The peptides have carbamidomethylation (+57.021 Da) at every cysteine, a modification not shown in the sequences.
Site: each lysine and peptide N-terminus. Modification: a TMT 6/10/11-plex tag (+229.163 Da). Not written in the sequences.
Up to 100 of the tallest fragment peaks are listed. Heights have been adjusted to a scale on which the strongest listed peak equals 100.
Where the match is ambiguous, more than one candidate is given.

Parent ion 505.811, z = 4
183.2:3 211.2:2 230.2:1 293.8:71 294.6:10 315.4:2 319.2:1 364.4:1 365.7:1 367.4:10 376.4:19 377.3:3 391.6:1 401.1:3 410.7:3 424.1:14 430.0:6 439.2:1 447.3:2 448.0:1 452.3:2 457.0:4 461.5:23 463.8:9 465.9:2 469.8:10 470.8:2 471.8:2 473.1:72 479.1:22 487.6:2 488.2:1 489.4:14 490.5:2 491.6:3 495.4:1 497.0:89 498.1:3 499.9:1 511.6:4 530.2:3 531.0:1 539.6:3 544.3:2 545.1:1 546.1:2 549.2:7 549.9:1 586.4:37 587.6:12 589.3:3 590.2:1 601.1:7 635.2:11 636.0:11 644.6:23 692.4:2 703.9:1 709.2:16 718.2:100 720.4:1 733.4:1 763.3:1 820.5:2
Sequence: KHSEFISFPIK
How sure: very high
Chemical formula: C88[13C]12H157N18[15N]3O22
Calculated mass: 2019.2126 Da
Bond coverage: 7 of 10
Measured neutral mass: 2019.215 Da
Order not shown by the fragments: H2-F5
Fragment ions: y1 at 376.4, y2 at 489.4, y3 at 586.4, y3++ at 293.8, y4++ at 367.4, y5 at 820.5, y5++ at 410.7, b1++ at 294.6, b5++ at 544.3, b6++ at 601.1, b7++ at 644.6, b8++ at 718.2, b8-H2O++ or y10-NH3++ at 709.2, y1 13C at 377.3, y2 13C at 490.5

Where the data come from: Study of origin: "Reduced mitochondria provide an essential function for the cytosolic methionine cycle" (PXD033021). The sample was prepared from Paratrimastix pyriformis. Recorded for this sample: material: cells; tmt channels: differential centrifugation subcellular fractions (LOPIT). Protease used: trypsin. Instrument = Orbitrap Fusion; fragmentation = CID. Low-resolution MS/MS; allow 0.5 m/z on fragment masses.